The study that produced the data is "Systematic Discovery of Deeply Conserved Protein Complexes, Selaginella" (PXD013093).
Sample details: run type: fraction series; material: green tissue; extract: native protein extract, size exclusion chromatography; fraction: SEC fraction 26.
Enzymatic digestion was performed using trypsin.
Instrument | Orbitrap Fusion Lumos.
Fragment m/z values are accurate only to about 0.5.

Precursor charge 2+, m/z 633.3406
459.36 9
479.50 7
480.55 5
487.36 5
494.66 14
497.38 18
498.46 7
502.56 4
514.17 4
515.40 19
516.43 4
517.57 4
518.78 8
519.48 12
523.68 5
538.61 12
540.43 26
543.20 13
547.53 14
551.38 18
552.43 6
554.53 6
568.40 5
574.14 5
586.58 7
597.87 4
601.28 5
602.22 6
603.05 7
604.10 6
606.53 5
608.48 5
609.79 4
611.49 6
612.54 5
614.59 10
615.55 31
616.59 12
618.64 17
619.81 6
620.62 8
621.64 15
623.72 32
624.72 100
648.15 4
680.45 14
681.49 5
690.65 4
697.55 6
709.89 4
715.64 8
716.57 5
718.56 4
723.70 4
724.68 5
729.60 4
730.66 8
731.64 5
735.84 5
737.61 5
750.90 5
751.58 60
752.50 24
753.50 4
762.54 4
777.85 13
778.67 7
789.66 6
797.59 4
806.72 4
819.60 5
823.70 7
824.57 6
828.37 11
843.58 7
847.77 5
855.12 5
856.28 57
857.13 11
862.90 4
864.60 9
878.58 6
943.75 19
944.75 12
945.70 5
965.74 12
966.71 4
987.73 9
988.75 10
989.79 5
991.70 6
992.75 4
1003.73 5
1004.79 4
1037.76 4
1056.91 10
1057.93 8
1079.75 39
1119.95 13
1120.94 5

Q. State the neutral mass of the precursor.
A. Computed: 1264.667 Da. Method: (m/z − 1.00728) × 2.

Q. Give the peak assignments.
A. {"precursor-H2O^2+": 624.72, "y6": 751.58, "y6 isotope": 752.50, "b5": 515.40, "b5-H2O": 497.38, "y4": 551.38, "y5": 680.45, "y9^2+": 547.53, "y8": 965.74, "y7": 864.60, "b7": 715.64, "b6": 586.58, "b9": 991.70, "b7-H2O": 697.55, "b8": 878.58, "y4 isotope": 552.43, "y5 isotope": 681.49, "b7 isotope": 716.57, "b6-H2O": 568.40, "b5 isotope": 516.43, "y8 isotope": 966.71, "b9 isotope": 992.75}

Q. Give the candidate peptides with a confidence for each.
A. ATQTLAEYLQK
How sure: 0.99

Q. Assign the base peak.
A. For m/z 624.72, the assignment is precursor-H2O^2+: the whole peptide after loss of water.

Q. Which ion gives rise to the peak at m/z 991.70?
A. m/z 991.70 represents b9, namely the first 9 residues (ATQTLAEYL), charge 1+.

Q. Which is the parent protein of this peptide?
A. Carbamoyl phosphate synthase small chain, chloroplastic (SELMODRAFT_177367, D8S6Y9), residues 170 to 180 (shared; other genes: 2).

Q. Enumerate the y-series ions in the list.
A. y4, y5, y6, y7, y8 and y9.